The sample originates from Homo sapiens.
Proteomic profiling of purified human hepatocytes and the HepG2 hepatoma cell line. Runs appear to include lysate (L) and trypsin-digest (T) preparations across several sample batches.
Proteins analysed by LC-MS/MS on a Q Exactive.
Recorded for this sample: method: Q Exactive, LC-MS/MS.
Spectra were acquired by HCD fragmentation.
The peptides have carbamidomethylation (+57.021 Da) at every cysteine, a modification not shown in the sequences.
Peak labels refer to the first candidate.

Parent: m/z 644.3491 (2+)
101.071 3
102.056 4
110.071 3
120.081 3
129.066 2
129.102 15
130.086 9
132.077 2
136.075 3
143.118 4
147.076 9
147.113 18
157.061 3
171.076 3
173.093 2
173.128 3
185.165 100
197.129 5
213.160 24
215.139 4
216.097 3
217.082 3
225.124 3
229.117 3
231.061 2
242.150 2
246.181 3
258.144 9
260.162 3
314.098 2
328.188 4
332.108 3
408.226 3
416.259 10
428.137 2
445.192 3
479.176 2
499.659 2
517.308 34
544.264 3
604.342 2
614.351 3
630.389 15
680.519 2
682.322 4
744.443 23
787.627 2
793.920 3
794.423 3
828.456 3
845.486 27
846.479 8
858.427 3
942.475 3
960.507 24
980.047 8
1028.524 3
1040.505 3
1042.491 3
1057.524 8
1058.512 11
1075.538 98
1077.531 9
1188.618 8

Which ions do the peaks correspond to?
147.076 y1 +Q | 260.162 y2 +L | 416.259 y3 +R | 517.308 y4 +T | 630.389 y5 +I | 744.443 y6 +N | 845.486 y7 +T | 960.507 y8 +D | 1075.538 y9 +D | 1188.618 y10 +I | 213.160 b2 +VI | 328.188 b3 +D | 544.264 b5 +DT | 1028.524 b9 | 129.066 y1-H2O | 242.150 y2-H2O | 828.456 y7-NH3 | 1057.524 y9-H2O | 1058.512 y9-NH3 | 185.165 a2 | 197.129 int(IT-H2O) | 215.139 int(IT) | 216.097 int(TN) | 217.082 int(DT) | 229.117 int(ID) | 231.061 int(DD) | 314.098 int(DDT-H2O) | 332.108 int(DDT) | 445.192 int(IDDT) | 101.071 imm Q

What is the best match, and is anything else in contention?
VIDDTNITRLQ
Estimated probability: 99%
Other possibilities: none in contention

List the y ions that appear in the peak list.
y1, y2, y3, y4, y5, y6, y7, y8, y9 and y10.

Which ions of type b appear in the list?
b2, b3, b5 and b9.